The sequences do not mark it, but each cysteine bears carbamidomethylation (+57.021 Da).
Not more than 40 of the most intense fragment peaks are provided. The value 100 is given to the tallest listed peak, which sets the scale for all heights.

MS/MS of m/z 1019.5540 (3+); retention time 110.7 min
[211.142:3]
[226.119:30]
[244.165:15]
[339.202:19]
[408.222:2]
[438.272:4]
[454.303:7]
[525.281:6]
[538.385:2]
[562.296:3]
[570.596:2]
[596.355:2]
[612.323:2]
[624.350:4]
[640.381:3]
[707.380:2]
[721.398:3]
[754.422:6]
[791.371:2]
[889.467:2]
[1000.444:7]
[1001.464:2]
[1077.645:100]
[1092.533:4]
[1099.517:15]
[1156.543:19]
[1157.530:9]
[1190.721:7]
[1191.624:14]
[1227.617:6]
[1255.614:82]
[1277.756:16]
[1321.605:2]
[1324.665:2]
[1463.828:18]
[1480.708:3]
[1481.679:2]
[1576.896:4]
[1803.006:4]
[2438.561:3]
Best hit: VPVEHGSM[Oxidation]FVGVPQLWSLPLINWPIPK
Probability: 99%
Other contenders: none in contention
Mods: oxidation on M8
Monoisotopic mass: 3055.6358 Da
Share of listed intensity explained: 87%
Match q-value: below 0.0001
From protein: FAD-binding PCMH-type domain-containing protein (SMACR_00547, A0A8S8ZZL1)
Position in protein: 411-437
Protein's organism: Sordaria macrospora
Neutral mass: 3055.640 Da
Order taken from the database: V1-H5, G6-F9, P13-Q14, P19-I21, P24-I25, P26-K27
Peak identities: 244.165: y2; 454.303: y4; 640.381: y5; 754.422: y6; 1077.645: y9; 1190.721: y10; 1277.756: y11; 1463.828: y12; 1576.896: y13; 562.296: b5; 1000.444: b9; 1099.517: b10; 1156.543: b11; 1255.614: b12; 1480.708: b14; 1227.617: a12; 211.142: internal LP; 226.119: internal PQ; 339.202: internal PQL; 438.272: internal VPQL; 525.281: internal PQLW; 624.350: internal PLINW; 721.398: internal PLINWP

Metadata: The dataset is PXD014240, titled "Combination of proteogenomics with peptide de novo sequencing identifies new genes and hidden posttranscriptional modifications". Organism(s): Sordaria macrospora. The sample: strain: R19027 (wild type); genotype: wild type; genome: PRJNA391581; material: mycelium; time: 7 days; medium: BMM liquid medium; method: trypsin digestion, pH 8. Peptides were generated by digestion with trypsin.